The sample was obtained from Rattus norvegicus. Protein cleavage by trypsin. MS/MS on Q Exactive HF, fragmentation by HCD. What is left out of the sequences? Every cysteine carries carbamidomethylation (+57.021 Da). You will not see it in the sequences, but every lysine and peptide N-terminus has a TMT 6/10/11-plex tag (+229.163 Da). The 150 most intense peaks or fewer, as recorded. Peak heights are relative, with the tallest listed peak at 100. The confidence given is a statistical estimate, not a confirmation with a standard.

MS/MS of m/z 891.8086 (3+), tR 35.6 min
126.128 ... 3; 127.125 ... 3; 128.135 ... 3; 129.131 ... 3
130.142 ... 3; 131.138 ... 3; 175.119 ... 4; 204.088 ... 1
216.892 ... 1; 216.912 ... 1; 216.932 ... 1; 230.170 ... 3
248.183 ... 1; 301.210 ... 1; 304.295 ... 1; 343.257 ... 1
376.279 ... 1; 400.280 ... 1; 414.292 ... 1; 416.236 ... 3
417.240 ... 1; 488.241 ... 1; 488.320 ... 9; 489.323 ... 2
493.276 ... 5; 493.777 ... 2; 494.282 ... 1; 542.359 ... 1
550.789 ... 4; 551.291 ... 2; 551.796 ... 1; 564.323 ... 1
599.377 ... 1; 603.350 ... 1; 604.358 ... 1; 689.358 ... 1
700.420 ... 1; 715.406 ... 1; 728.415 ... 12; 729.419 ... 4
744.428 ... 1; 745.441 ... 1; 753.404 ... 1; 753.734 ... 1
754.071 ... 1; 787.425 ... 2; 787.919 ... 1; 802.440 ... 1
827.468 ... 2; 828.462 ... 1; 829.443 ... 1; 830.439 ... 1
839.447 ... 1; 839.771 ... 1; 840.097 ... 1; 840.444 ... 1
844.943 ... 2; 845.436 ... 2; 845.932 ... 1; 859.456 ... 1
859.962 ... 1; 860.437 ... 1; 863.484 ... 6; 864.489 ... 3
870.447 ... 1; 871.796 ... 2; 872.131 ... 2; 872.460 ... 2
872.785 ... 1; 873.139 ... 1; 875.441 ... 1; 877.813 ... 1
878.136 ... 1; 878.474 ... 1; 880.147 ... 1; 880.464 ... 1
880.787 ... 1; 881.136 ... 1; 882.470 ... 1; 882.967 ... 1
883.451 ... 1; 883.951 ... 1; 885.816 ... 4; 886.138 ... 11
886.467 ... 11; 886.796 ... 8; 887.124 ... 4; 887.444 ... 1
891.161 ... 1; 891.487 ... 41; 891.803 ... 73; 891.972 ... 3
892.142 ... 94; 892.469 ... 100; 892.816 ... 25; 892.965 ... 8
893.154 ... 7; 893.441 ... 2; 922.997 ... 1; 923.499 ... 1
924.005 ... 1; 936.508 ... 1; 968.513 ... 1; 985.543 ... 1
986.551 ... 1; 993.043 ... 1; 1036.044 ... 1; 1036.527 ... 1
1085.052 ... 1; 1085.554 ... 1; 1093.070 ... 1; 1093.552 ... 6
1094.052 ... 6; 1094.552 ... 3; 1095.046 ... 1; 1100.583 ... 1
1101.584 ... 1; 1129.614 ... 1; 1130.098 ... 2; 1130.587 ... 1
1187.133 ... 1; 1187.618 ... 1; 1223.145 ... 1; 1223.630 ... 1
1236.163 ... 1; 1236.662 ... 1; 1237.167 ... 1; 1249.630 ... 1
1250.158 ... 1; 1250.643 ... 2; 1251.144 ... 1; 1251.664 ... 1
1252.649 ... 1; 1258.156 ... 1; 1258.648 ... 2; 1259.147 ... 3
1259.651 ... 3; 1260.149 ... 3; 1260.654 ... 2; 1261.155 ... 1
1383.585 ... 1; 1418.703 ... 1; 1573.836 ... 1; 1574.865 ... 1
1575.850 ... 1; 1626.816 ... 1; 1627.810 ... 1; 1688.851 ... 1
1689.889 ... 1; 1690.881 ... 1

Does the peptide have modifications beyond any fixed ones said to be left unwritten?
No modifications to list.

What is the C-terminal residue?
Arginine, symbol R.

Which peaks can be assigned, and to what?
tag reporter = 126.128; tag reporter = 127.125; tag reporter = 128.135; tag reporter = 129.131; tag reporter = 130.142; tag reporter = 131.138; y1 = 175.119; tag ion = 230.170; b1 = 301.210; b2 = 416.236; b2 13C = 417.240; y4 = 488.320; y4 13C = 489.323; y8(2+) = 493.276; y8(2+) 13C = 493.777; y8(2+) 13C2 = 494.282; y9(2+) = 550.789; y9(2+) 13C = 551.291; y9(2+) 13C2 = 551.796; y5 = 603.350; y5 13C = 604.358; b4 = 689.358; internal KDDR = 744.428; y17(3+) = 753.404; y17(3+) 13C = 753.734; y17(3+) 13C2 = 754.071; b10(2+) = 787.425; b5 = 802.440; y7 = 829.443; y7 13C = 830.439; b11(2+) = 844.943; parent-H2O(3+) = 885.816; parent-NH3(3+) = 886.138; parent-NH3(3+) 13C = 886.467; parent-NH3(3+) 13C2 = 886.796; parent-NH3(3+) 13C3 = 887.124; b12(2+) = 922.997; b12(2+) 13C = 923.499; b12(2+) 13C2 = 924.005; y14(2+) = 936.508; y8-NH3 = 968.513; y8 = 985.543; y8 13C = 986.551; y15(2+) = 993.043; b14(2+) = 1036.044; b15-NH3(2+) = 1085.052; b15-NH3(2+) 13C = 1085.554; b15(2+) = 1093.552; b15(2+) 13C = 1094.052; b15(2+) 13C2 = 1094.552; b15(2+) 13C3 = 1095.046; y9 = 1100.583; y9 13C = 1101.584; y17(2+) = 1129.614; y18(2+) = 1187.133; b18(2+) = 1250.158; b10 = 1573.836; b11 = 1688.851

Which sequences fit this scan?
ADCIINANKDDRPEDLSLR
Est. probability: 0.99
Alternatives: none